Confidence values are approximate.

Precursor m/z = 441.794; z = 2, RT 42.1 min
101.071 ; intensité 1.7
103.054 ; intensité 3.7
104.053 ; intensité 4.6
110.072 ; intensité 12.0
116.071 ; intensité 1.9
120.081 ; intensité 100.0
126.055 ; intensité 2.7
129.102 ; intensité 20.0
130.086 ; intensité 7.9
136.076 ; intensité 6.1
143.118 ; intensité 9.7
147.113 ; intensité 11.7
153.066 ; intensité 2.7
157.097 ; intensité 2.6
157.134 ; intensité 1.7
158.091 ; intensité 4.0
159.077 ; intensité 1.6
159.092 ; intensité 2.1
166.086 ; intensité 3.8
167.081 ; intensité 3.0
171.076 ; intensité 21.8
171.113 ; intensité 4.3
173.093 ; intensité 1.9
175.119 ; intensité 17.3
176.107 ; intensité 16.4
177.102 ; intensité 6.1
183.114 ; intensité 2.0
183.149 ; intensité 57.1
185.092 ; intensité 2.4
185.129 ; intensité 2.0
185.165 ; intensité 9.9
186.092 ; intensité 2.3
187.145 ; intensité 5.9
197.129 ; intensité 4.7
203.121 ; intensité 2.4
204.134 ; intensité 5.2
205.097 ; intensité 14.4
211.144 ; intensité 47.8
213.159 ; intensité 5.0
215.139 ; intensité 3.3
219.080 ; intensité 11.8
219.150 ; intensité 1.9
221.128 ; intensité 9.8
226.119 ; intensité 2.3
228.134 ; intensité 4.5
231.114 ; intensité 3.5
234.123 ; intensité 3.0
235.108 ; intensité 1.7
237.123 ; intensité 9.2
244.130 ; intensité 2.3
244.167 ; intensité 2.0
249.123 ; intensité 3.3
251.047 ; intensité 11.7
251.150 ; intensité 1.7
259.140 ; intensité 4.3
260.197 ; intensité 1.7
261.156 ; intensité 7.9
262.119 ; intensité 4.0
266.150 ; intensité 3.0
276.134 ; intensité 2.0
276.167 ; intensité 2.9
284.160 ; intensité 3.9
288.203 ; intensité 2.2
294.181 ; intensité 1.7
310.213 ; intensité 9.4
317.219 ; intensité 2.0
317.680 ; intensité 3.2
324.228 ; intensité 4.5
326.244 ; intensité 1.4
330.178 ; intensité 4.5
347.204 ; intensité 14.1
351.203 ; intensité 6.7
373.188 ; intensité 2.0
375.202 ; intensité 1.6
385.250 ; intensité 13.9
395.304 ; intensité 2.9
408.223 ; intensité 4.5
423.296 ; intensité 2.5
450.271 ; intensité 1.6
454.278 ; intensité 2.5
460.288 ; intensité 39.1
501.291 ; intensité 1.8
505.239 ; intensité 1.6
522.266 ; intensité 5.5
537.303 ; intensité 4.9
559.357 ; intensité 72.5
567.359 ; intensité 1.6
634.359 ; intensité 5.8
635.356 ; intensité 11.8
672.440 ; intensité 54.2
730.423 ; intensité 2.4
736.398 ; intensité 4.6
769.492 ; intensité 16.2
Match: LPLVIATR [0.99]
Modifications: none
Bonds covered: 7 of 7
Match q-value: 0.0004
Precursor neutral mass: 881.573 Da
Residues the ladder does not order: none
Labelled peaks: [(157.13, "internal IA-CO"), (158.09, "y1-NH3"), (173.09, "internal AT"), (175.12, "y1"), (183.15, "a2"), (185.13, "internal IA"), (185.17, "internal LV-CO"), (211.14, "b2"), (213.16, "internal LV"), (259.14, "y2-NH3"), (276.17, "y2"), (310.21, "internal PLV"), (324.23, "b3"), (326.24, "internal LVI"), (330.18, "y3-NH3"), (347.20, "y3"), (385.25, "y7++"), (395.30, "a4"), (423.30, "b4"), (460.29, "y4"), (559.36, "y5"), (672.44, "y6"), (769.49, "y7")]

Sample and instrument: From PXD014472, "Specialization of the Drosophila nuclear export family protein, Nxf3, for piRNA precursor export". Sample from Drosophila melanogaster. The sample: strain: w1118; material: ovary; genotype: wild type (control); time: 3-5 days old; treatment: Nxf3 immunoprecipitation; extract: anti-Nxf3 immunoprecipitate, on-bead trypsin digest. The peptides result from digestion with trypsin. Instrument and fragmentation method: Q Exactive HF, HCD.